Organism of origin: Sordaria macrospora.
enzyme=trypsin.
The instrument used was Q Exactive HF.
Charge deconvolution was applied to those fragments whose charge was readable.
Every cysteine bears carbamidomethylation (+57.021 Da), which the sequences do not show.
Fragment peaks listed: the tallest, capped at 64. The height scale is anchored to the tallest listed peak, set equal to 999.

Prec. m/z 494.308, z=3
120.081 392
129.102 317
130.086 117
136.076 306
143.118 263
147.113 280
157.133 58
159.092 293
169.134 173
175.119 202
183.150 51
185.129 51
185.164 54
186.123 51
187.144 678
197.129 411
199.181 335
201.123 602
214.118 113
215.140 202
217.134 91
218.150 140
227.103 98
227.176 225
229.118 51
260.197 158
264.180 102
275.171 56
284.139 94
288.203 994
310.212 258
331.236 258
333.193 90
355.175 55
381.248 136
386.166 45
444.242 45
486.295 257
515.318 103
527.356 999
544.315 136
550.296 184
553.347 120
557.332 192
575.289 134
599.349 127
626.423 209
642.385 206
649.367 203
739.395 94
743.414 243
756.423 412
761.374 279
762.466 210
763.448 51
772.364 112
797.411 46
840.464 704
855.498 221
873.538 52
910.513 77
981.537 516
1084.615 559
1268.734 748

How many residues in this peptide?
The peptide is 14 residues long.

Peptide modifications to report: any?
No reportable modification.

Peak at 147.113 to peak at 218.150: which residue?
Spacing 71.037 -> alanine (A), residue mass 71.037.

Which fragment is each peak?
147.113 y1 +K; 218.150 y2 +A; 331.236 y3 +I; 527.356 y5 +PV; 264.180 y5^2+; 626.423 y6 +V; 444.242 b4; 642.385 b6 +VV; 756.423 b7 +N; 855.498 b8 +V; 129.102 y1-H2O; 130.086 y1-NH3; 201.123 y2-NH3; 739.395 b7-NH3; 310.212 int. PVI; 381.248 int. PVIA

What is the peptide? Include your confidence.
KLSDVVNVVPVIAK
Reliability: confident, 99%

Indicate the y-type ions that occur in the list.
y1, y2, y3, y5 and y6.

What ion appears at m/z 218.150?
The peak at m/z 218.150 belongs to y2, i.e. the last 2 residues (AK), charge 1+.

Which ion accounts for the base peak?
It is y5 at m/z 527.356: the last 5 residues (PVIAK), charge 1+.

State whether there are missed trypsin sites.
The chain stayed uncut after K1, which makes 1.